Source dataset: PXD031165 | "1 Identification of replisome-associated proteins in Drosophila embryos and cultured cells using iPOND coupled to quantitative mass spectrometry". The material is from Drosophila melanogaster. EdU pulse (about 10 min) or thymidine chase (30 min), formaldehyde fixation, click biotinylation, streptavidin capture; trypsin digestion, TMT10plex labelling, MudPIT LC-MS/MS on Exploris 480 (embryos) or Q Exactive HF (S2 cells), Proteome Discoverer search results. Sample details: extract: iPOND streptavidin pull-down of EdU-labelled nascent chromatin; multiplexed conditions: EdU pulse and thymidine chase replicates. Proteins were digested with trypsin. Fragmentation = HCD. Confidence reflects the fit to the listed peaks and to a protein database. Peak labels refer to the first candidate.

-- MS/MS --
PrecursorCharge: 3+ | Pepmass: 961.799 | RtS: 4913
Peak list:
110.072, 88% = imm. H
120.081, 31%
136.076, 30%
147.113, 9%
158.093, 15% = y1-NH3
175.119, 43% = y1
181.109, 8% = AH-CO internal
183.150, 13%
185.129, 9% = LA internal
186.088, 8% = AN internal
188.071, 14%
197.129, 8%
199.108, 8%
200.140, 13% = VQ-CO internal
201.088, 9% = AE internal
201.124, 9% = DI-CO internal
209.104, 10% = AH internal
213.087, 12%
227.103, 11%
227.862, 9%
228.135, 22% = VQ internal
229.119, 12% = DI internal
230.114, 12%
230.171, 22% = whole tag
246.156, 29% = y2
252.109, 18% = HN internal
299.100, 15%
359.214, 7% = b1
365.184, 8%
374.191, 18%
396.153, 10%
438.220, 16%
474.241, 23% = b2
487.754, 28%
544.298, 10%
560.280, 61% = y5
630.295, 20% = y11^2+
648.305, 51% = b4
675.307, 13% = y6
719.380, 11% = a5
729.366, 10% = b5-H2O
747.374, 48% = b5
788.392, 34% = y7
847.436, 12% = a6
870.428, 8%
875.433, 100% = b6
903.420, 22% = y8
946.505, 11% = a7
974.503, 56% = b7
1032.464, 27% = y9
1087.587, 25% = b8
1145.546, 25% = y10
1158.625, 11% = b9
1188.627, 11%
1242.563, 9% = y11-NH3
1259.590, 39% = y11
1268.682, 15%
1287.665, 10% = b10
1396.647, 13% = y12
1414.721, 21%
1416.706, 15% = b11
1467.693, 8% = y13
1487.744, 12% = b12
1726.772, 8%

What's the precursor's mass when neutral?
Neutral mass = 3 × (m/z − 1.00728) = 2882.375 Da.

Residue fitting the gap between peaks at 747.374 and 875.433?
The observed gap, 128.059, agrees with the residue mass of glutamine (Q), 128.059.

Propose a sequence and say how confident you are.
  [TMT6plex]-EDSSVQVLAEEAHNIEDIDANEAR: confident, 99%

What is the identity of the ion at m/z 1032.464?
The peak at m/z 1032.464 is y9: the last 9 residues (EDIDANEAR), charge 1+.

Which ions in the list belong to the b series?
b1, b2, b4, b5, b6, b7, b8, b9, b10, b11 and b12.